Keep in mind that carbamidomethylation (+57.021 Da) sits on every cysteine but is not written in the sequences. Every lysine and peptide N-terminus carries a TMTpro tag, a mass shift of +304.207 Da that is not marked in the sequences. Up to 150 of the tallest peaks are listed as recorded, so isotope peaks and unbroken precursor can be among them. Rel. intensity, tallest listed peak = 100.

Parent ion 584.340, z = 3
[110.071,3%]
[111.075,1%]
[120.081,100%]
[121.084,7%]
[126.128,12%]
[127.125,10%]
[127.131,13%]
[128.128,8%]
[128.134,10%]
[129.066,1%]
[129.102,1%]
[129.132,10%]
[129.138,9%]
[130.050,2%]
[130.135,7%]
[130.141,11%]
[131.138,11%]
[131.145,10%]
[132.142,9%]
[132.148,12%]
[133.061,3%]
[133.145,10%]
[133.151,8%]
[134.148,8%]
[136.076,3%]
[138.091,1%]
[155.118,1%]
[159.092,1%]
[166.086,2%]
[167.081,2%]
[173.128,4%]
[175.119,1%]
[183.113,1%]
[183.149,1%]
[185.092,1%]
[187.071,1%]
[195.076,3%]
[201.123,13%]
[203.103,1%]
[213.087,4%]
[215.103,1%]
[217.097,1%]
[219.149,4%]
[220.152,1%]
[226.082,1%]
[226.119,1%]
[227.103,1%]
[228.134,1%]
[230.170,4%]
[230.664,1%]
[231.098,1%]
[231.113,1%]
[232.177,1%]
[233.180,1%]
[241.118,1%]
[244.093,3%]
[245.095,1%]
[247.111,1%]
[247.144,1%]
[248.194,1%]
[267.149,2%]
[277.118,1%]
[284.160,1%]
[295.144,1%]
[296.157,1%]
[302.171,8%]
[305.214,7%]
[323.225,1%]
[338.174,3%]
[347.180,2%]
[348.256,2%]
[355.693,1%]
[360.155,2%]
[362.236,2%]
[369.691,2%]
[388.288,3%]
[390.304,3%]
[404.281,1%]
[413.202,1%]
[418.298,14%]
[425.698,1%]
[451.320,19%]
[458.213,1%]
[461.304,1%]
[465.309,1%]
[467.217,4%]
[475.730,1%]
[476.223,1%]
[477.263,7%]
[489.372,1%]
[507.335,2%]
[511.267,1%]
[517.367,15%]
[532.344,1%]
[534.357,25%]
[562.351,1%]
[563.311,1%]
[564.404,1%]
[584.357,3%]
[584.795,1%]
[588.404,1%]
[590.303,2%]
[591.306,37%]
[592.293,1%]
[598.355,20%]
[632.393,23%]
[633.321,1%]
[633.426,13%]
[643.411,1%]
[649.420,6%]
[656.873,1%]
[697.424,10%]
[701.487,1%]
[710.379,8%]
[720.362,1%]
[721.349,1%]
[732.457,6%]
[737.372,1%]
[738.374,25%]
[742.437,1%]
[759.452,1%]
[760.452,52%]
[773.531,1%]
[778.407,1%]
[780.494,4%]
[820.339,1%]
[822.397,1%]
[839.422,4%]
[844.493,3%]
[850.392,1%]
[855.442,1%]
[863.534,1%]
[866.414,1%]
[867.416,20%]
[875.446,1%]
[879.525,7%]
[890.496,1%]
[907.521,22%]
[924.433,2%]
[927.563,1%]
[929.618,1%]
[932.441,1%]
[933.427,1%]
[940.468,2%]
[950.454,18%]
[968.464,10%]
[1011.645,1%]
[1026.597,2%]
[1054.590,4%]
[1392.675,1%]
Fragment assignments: 120.081 is F immonium, 121.084 is F immonium+i, 126.128 is reporter ion, 127.125 is reporter ion, 127.131 is reporter ion, 128.128 is reporter ion, 128.134 is reporter ion, 129.132 is reporter ion, 129.138 is reporter ion, 130.135 is reporter ion, 130.141 is reporter ion, 131.138 is reporter ion, 131.145 is reporter ion, 132.142 is reporter ion, 132.148 is reporter ion, 133.145 is reporter ion, 133.151 is reporter ion, 134.148 is reporter ion, 215.103 is VD internal, 219.149 is FV-CO internal, 220.152 is FV-CO internal+i, 244.093 is DQ internal, 245.095 is DQ internal+i, 247.111 is VM[Oxidation] internal, 247.144 is FV internal, 267.149 is FF-CO internal, 295.144 is FF internal, 305.214 is whole tag, 390.304 is a1, 418.298 is b1, 451.320 is y1, 489.372 is a2, 517.367 is b2, 534.357 is y2-CH4SO, 598.355 is y2, 632.393 is b3, 633.426 is y3-CH4SO, 697.424 is y3, 732.457 is a4, 742.437 is b4-H2O, 760.452 is b4, 780.494 is y4-CH4SO, 844.493 is y4, 879.525 is a5, 890.496 is b5-NH3, 907.521 is b5, 927.563 is y5-CH4SO, 1026.597 is a6, 1054.590 is b6
Suggested sequence: LVDQFFVM[Oxidation]K
Match confidence: confident
Backbone bonds with an ion: 8 of 8 | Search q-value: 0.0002 | Precursor neutral mass: 1749.998 Da | Residues the ladder does not order: none

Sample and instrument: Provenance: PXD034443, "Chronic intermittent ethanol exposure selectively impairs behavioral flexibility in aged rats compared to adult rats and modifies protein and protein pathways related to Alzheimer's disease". The biological source of the sample is Rattus norvegicus. The sample: material: hippocampus; time: young adult (8 weeks old at start); tmt mix: ethanol gavage and water gavage rats; fraction: 16. The proteins underwent trypsin digestion. The mass spectrometer used for acquisition was Q Exactive HF.